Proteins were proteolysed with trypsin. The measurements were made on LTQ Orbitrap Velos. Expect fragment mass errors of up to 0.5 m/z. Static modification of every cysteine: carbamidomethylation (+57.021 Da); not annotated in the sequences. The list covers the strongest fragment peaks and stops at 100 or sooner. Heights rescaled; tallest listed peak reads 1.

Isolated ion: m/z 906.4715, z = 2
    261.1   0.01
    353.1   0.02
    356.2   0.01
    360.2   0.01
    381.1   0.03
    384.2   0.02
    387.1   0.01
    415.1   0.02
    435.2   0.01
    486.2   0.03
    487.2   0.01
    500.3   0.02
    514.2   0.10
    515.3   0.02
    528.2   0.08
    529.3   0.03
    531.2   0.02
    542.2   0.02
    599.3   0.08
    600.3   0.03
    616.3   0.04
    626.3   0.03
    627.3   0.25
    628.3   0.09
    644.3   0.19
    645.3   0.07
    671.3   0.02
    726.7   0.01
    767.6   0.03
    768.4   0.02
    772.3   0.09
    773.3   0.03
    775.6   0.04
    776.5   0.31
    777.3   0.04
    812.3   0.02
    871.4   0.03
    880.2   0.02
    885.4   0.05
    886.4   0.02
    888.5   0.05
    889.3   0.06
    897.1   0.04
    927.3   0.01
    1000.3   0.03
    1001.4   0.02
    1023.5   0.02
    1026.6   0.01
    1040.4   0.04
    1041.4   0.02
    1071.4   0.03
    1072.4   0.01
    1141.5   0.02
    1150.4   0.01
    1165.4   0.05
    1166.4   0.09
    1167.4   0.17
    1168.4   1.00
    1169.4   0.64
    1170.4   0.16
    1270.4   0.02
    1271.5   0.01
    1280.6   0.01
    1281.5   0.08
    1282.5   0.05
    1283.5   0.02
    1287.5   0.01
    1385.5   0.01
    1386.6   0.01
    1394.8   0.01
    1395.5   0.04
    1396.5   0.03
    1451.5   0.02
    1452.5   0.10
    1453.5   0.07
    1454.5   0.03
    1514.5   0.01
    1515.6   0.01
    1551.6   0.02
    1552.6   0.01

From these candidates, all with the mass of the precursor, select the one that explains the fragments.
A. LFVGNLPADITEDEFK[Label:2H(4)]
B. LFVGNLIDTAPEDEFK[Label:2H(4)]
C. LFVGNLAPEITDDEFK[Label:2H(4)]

Best fit: A

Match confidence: very high, 99%
Fragment ions:
1168.4  y10
1169.4  y10 M+1
776.5  y14^2
627.3  b6-17
644.3  b6
1452.5  y13
514.2  b5-17
628.3  b6-17 M+1
772.3  y6
1281.5  y11
1453.5  y13 M+1
645.3  b6 M+1
1282.5  y11 M+1
885.4  y7
1040.4  b10
616.3  a6
1395.5  y12
1000.3  y8
773.3  y6 M+1
1396.5  y12 M+1
626.3  b6-18
1071.4  y9
531.2  b5
1041.4  b10 M+1
542.2  y4
886.4  y7 M+1
515.3  b5-17 M+1
671.3  y5
1001.4  y8 M+1
812.3  b8
1141.5  b11
1072.4  y9 M+1